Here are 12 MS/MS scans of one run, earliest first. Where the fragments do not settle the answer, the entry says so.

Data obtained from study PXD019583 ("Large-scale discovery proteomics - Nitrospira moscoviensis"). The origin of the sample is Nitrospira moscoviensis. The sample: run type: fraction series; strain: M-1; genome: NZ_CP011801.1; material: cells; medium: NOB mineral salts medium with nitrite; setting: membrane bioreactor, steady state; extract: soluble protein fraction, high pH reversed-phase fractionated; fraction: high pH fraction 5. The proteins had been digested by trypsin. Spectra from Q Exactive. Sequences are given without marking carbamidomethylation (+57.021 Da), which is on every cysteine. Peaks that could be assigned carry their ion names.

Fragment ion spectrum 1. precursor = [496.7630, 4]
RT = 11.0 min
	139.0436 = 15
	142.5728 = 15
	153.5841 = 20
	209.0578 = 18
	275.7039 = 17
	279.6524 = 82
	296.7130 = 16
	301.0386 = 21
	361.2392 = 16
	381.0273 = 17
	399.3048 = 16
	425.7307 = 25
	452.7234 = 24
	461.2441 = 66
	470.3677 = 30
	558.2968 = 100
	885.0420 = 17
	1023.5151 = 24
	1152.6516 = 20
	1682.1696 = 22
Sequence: unidentified

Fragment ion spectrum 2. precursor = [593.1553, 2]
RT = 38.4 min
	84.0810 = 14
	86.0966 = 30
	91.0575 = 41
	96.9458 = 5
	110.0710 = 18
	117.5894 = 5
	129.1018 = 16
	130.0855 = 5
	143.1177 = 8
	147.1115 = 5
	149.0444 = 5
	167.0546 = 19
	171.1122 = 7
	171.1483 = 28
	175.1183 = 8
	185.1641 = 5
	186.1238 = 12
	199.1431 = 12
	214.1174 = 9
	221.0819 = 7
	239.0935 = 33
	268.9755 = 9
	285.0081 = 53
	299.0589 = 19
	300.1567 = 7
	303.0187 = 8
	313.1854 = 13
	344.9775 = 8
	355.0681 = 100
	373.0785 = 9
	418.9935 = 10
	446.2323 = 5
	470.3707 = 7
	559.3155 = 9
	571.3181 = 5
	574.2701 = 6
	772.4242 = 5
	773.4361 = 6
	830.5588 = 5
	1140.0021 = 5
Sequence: no reliable match

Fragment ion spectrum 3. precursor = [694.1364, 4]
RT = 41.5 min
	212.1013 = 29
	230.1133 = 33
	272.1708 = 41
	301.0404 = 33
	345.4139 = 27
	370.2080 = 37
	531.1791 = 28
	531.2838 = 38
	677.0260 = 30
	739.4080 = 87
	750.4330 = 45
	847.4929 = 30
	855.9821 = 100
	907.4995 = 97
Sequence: unidentified

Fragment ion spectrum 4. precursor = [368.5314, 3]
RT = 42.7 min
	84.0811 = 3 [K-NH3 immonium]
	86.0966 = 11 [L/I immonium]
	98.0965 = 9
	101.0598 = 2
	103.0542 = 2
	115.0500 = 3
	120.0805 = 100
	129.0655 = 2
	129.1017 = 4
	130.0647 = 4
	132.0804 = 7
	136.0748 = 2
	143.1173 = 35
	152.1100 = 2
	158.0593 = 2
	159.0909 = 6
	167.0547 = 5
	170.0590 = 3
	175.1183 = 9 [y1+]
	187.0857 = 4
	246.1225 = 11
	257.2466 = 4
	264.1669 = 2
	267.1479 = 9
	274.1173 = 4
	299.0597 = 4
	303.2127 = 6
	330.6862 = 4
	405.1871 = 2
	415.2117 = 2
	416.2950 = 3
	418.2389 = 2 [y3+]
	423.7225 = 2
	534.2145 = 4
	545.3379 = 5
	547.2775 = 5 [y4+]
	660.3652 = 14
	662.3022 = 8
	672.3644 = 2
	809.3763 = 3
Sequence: IRSEAEKDR (very low, 35%)

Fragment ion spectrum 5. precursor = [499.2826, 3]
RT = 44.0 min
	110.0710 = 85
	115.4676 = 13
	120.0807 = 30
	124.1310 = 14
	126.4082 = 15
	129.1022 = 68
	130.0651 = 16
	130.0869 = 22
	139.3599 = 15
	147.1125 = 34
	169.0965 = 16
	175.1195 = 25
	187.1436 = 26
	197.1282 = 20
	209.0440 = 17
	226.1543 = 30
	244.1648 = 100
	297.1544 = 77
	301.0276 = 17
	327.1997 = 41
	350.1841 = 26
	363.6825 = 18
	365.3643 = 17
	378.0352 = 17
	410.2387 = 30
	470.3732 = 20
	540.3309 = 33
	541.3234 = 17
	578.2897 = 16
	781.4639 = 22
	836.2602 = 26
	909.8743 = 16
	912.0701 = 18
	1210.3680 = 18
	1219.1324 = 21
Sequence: unknown

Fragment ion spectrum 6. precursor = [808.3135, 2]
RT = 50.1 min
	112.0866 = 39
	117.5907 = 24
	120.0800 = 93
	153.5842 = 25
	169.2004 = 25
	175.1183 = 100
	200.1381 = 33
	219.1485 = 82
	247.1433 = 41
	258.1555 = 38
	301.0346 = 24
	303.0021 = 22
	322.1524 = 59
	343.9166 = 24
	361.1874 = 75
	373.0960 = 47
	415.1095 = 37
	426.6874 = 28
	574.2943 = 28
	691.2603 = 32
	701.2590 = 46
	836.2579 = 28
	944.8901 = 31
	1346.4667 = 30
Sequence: unassigned

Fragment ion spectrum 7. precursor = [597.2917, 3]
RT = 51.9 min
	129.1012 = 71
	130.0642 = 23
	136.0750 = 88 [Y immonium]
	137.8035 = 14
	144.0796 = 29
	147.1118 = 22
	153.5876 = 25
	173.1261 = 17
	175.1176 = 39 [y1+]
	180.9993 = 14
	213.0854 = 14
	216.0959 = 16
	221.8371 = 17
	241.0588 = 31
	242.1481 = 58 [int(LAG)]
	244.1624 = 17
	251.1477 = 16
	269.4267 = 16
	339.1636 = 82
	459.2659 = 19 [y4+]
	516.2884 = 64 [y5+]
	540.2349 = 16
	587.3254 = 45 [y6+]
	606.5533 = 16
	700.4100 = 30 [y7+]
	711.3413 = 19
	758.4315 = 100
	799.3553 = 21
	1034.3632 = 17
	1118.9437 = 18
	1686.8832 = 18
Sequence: TGHTQCLYELAGAVNR (fairly high, 90%)
Modified residues: only the fixed ones

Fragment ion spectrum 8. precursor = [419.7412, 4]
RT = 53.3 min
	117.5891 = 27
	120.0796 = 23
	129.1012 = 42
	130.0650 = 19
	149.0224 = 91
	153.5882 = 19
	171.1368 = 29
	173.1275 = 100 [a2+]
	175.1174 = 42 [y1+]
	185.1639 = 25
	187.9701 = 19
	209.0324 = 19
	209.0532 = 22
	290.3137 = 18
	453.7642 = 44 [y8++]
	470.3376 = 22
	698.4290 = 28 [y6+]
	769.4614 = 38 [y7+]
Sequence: TVIVDEIHALAPNKR (fairly high, 85%)
Modified residues: none

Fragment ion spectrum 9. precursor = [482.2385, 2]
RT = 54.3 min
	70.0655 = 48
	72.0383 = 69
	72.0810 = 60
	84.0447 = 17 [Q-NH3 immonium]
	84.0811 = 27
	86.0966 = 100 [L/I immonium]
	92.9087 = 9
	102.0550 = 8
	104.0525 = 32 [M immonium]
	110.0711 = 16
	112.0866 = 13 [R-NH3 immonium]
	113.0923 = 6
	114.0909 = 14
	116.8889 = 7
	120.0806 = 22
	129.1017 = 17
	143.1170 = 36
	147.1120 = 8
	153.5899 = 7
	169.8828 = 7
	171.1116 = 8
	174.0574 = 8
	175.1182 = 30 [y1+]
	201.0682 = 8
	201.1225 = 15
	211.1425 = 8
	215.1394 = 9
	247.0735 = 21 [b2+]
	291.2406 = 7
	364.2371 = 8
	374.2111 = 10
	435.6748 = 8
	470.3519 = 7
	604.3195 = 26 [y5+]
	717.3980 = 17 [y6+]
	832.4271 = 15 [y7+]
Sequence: MDIGQMIR (medium, 80%)

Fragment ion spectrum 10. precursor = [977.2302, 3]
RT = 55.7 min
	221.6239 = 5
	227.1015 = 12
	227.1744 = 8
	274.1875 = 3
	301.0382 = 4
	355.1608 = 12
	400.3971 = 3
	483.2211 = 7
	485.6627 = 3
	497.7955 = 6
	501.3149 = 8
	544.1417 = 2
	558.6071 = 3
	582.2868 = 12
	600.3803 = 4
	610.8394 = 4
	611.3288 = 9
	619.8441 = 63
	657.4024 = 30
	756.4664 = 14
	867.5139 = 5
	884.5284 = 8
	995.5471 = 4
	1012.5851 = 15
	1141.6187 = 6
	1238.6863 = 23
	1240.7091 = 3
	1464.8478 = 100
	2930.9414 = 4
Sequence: unidentified

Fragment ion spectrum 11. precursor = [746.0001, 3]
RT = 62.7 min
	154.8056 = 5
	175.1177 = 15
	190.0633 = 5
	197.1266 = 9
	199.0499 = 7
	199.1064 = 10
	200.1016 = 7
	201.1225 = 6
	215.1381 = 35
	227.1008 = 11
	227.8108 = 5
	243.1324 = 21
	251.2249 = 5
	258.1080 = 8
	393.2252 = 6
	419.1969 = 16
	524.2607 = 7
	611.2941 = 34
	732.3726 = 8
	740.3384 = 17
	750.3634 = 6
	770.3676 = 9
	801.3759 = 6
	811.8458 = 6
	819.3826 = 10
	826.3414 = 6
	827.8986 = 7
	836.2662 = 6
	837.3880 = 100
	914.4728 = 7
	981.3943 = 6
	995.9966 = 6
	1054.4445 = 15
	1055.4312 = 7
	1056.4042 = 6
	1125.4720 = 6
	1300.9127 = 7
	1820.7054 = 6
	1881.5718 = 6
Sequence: none found
Several fragments fit a peptide of similar m/z: ELIEQHSLCAGCPESMAFR, charge 3, m/z 745.67; its peaks: 175.1177 = y1+; 243.1324 = b2+; 393.2252 = y3+; 611.2941 = y5+; 740.3384 = y6+; 837.3880 = y7+; 1054.4445 = y9+

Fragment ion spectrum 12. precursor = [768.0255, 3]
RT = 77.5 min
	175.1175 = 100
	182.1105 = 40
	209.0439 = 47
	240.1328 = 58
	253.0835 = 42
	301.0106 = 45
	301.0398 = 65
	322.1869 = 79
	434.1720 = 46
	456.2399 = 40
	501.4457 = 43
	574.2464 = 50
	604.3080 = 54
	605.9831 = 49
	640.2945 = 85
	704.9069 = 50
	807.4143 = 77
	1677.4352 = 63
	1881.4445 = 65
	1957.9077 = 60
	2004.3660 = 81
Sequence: unknown